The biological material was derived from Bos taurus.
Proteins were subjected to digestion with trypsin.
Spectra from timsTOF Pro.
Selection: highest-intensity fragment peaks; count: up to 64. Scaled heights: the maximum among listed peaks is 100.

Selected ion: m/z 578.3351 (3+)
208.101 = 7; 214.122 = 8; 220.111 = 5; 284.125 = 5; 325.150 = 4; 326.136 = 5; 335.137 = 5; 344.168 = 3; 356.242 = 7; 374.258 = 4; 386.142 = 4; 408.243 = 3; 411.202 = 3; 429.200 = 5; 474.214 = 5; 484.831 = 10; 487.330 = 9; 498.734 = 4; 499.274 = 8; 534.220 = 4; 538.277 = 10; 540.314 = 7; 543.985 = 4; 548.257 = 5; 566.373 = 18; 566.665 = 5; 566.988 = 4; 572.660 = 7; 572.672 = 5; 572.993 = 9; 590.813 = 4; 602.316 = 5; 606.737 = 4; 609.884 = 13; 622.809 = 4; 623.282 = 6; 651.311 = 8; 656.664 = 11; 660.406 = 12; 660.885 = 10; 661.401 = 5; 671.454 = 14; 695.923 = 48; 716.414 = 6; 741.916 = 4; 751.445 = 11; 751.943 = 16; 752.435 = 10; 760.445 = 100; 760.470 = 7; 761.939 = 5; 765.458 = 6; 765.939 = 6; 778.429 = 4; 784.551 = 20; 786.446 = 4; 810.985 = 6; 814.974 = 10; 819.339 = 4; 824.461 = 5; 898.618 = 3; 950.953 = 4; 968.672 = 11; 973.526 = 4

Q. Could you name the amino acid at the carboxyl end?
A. K, lysine.

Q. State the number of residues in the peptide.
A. A total of 16 residues.

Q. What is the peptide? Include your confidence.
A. NVEATSYALLALLARK (confidence 0.99)

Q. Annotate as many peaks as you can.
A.
214.122 → b2
325.150 → b3-H2O
326.136 → b3-NH3
356.242 → y3-H2O
374.258 → y3
484.831 → y9 2+
487.330 → y4
566.373 → y10 2+
572.660 → parent-NH3 3+
572.993 → parent-NH3 3+ iso1
609.884 → y11 2+
660.406 → y12 2+
671.454 → y6
695.923 → y13 2+
751.445 → y14-H2O 2+
751.943 → y14-NH3 2+
760.445 → y14 2+
784.551 → y7
819.339 → b8-NH3
968.672 → y9

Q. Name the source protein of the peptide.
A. Complement C3 (C3, Q2UVX4), residues 1228 to 1243; the same sequence is also encoded elsewhere (other genes: 1).

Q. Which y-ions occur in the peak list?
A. y3, y4, y6, y7, y9, y10, y11, y12, y13 and y14.

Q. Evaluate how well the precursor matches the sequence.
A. m/z (calc) = 578.3367; error = -2.8 ppm.

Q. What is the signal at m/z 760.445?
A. That's y14 2+ at m/z 760.445, in other words the last 14 residues (EATSYALLALLARK), charge 2+.